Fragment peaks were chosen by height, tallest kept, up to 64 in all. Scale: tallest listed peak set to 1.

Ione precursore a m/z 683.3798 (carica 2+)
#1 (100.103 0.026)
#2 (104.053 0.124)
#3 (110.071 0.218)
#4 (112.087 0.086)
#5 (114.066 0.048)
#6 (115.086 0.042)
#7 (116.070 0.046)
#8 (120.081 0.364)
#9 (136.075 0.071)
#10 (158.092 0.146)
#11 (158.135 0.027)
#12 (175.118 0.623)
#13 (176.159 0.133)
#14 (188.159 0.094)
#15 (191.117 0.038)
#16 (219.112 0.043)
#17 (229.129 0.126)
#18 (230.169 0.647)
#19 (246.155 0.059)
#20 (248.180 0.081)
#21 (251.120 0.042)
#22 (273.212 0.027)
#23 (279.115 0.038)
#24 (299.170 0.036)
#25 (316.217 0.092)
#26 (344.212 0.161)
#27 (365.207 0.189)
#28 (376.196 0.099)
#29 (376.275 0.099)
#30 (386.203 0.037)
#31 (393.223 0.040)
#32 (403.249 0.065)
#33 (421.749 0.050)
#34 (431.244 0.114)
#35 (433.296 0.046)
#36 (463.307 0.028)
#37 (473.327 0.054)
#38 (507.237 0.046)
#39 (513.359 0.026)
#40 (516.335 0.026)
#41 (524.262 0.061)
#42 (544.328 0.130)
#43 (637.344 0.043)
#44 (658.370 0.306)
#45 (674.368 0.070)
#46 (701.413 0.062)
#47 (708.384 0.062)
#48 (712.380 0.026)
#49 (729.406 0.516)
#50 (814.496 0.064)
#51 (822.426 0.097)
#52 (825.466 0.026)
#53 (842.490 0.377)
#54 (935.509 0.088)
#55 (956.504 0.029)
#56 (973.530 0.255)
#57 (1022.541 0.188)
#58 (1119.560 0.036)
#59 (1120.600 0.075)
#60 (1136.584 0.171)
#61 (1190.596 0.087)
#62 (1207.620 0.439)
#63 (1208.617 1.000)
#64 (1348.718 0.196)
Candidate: (+229.16)-NSLNAIMFAR (almost certain)
Calculated monoisotopic mass: 1364.7437 Da | From protein: Acyl-coenzyme A oxidase (NEMVEDRAFT_v1g237514, A7STV6) | Location: 120-129 | Organism: Nematostella vectensis | Neutral mass: 1364.745 Da
Annotated peaks: 175.118 (y1), 246.155 (y2), 393.223 (y3), 524.262 (y4), 637.344 (y5), 708.384 (y6), 822.426 (y7), 935.509 (y8), 1022.541 (y9), 344.212 (b1), 431.244 (b2), 544.328 (b3), 658.370 (b4), 729.406 (b5), 842.490 (b6), 973.530 (b7), 1120.600 (b8), 158.092 (y1-17), 229.129 (y2-17), 376.196 (y3-17), 507.237 (y4-17), 712.380 (b5-17), 825.466 (b6-17), 956.504 (b7-17), 316.217 (a1), 403.249 (a2), 516.335 (a3), 701.413 (a5), 814.496 (a6), 674.368 (prec-18^2), 191.117 (internal FA-28), 219.112 (internal FA), 251.120 (internal MF-28), 279.115 (internal MF), 299.170 (internal LNA), 386.203 (internal SLNA), 104.053 (imm. M), 112.087 (imm. R-17), 120.081 (imm. F), 230.169 (cleaved tag)

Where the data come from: Species sampled: Nematostella vectensis. Sample conditions: material: decellularized mesoglea (extracellular matrix). Enzyme: trypsin. The peptides were measured on Q Exactive.